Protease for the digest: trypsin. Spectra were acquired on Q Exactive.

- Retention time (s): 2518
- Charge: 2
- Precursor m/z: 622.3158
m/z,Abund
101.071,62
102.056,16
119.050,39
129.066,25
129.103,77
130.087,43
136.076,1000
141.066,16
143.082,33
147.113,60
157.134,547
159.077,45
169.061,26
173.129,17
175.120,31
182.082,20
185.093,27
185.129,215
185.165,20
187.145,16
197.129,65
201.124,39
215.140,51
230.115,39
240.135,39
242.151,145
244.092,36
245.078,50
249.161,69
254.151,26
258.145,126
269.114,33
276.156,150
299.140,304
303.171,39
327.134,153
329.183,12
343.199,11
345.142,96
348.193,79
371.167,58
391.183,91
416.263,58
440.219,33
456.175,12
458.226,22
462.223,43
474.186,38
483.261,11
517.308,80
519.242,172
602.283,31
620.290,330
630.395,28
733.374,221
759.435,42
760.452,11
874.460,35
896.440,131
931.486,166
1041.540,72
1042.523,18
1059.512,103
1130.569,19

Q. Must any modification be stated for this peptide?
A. None to report.

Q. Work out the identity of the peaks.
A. 147.113 y1 +K | 276.156 y2 +E | 391.183 y3 +D | 462.223 y4 +A | 519.242 y5 +G | 620.290 y6 +T | 733.374 y7 +I | 896.440 y8 +Y | 1059.512 y9 +Y | 185.129 b2 +AI | 348.193 b3 +Y | 129.103 y1-H2O | 130.087 y1-NH3 | 258.145 y2-H2O | 602.283 y6-H2O | 157.134 a2 | 101.071 internal GA-CO | 129.066 internal GA | 141.066 internal TG-H2O | 159.077 internal TG | 187.145 internal IT-CO | 197.129 internal IT-H2O | 215.140 internal IT | 230.115 internal TGA | 244.092 internal GAD | 245.078 internal DE | 299.140 internal YY-CO | 327.134 internal YY | 343.199 internal ITGA | 345.142 internal TGAD | 440.219 internal IYY | 102.056 imm E | 136.076 imm Y

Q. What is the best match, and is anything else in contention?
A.
#1 AIYYITGADEK, 99%

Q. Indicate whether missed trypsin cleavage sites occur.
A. Missed sites: 0.

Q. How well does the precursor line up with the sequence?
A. Against the calculated m/z of 622.3139, the error is +3.1 ppm.

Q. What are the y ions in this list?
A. y1, y2, y3, y4, y5, y6, y7, y8 and y9.

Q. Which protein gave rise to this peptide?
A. Chaperone protein HtpG (htpG, A0AAE6M825, Treponema phagedenis), residues 442 to 452.